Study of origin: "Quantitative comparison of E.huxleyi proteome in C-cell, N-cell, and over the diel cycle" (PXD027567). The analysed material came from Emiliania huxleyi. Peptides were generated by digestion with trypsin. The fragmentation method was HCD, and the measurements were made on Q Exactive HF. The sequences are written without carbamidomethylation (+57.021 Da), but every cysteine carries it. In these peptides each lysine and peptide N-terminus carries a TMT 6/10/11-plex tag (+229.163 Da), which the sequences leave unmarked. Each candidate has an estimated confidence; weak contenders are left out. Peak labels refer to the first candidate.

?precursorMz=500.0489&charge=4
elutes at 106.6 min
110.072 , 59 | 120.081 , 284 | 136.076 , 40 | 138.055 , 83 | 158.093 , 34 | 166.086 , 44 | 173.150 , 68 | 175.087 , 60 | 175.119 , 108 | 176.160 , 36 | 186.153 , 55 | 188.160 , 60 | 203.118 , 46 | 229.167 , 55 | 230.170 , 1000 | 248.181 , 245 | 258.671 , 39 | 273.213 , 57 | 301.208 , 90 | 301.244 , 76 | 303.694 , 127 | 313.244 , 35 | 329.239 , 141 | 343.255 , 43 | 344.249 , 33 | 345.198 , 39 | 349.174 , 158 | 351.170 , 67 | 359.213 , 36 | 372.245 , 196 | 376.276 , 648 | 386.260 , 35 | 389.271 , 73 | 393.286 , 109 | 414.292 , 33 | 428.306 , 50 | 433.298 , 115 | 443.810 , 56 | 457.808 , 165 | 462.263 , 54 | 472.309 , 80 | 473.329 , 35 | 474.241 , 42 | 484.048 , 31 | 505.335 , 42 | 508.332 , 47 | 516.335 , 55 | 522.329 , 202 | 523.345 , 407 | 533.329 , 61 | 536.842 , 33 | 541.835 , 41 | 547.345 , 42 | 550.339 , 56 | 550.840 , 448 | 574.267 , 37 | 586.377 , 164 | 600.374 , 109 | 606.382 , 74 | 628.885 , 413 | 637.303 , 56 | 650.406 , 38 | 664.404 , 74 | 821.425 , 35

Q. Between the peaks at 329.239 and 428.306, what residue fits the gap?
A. A difference of 99.067 is observed; it matches valine (V), residue mass 99.068.

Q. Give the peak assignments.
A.
376.276: y1
523.345: y2
329.239: b1
428.306: b2
393.286: b3++
457.808: b4++
522.329: b5++
550.840: b6++
600.374: b7++
628.885: b8++
664.404: b9++
505.335: y2-H2O
606.382: y3-CH4SO
541.835: b6-H2O++
301.244: a1
484.048: prec-CH4SO++++
586.377: int(VKE)
120.081: immonium F
230.170: intact tag

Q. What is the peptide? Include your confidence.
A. VVKEEGVGAM(+15.99)FK
Conf.: very strong, 99%
Other contenders: n/a